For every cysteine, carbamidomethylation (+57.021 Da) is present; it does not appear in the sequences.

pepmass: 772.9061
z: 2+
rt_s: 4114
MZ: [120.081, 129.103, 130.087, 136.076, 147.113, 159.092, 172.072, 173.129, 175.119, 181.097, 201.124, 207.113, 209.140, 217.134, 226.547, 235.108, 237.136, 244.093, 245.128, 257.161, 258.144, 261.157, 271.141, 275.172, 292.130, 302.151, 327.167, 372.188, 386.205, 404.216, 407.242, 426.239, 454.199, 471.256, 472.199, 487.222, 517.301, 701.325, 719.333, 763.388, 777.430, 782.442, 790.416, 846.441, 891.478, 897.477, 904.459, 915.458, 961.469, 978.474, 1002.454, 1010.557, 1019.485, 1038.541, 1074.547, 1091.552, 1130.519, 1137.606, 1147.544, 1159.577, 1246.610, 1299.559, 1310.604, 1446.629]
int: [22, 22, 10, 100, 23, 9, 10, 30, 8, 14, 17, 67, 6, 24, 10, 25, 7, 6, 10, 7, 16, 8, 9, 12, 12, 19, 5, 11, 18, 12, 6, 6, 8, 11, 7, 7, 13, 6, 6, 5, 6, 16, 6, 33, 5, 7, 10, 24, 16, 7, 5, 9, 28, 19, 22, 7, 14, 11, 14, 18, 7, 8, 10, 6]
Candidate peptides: {"SLGNVIDPM[Oxidation]EIVNK": "99%"}
PTMs: oxidation on M9
Chemical formula: C66H113N17O23S
Error: +3.9 ppm
Explained intensity: 28%
Source protein: Isoleucine--tRNA ligase (ileS, Q9XDB4)
Measured neutral mass: 1543.798 Da
Residues the ladder does not order: S1-L2, P8-V12
Annotation: 147.113 -> y1, 261.157 -> y2, 846.441 -> y7, 961.469 -> y8, 1074.547 -> y9, 201.124 -> b2, 258.144 -> b3, 372.188 -> b4, 471.256 -> b5, 129.103 -> y1-18, 130.087 -> y1-17, 782.442 -> y7-64, 1010.557 -> y9-64, 173.129 -> a2, 271.141 -> int(GNV), 487.222 -> int(PM[Oxidation]EI)
Further peaks fit a co-eluting peptide: WNSPFPVAADESAR, charge 2, m/z 773.87; its peaks: 175.119 -> y1, 719.333 -> y7, 915.458 -> y9, 1159.577 -> y11, 1246.610 -> y12

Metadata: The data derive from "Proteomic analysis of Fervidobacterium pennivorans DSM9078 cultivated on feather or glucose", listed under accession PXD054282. Sample from Fervidobacterium pennivorans DSM 9078. Conditions of this sample: strain: DSM 9078; genome: CP003260. Proteins were cut into peptides with trypsin. Analysis was carried out on Orbitrap Exploris 480.